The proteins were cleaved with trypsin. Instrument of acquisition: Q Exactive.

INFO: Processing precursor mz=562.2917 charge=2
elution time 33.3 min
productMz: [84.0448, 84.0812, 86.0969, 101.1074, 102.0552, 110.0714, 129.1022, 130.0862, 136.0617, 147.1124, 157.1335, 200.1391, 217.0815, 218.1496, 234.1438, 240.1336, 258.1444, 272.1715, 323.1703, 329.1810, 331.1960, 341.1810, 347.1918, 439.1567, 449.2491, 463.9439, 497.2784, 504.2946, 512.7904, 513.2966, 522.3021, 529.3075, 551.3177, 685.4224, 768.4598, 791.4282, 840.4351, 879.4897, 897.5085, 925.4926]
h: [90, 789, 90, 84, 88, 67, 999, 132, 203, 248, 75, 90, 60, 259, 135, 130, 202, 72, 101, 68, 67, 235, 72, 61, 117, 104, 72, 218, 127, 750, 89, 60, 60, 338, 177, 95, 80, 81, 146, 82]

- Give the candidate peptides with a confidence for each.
  KET(+79.97)PLKEAK, probability 0.99

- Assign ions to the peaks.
  84.0448 imm. E-H2O; 84.0812 imm. K-NH3; 86.0969 imm. L/I; 101.1074 a1+; 102.0552 imm. E; 129.1022 y1-H2O+; 130.0862 y1-NH3+; 147.1124 y1+; 200.1391 y2-H2O+; 218.1496 y2+; 240.1336 b2-H2O+; 258.1444 b2+; 329.1810 y3-H2O+; 341.1810 b3-H3PO4+; 347.1918 y3+; 439.1567 b3+; 513.2966 p-H3PO4++; 551.3177 b5-H3PO4+; 685.4224 y6+; 768.4598 y7-H3PO4+; 879.4897 b8-H3PO4+; 897.5085 y8-H3PO4+

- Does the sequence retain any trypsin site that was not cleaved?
  Yes, 2: after K1 and K6.

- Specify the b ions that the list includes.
  b2 and b3.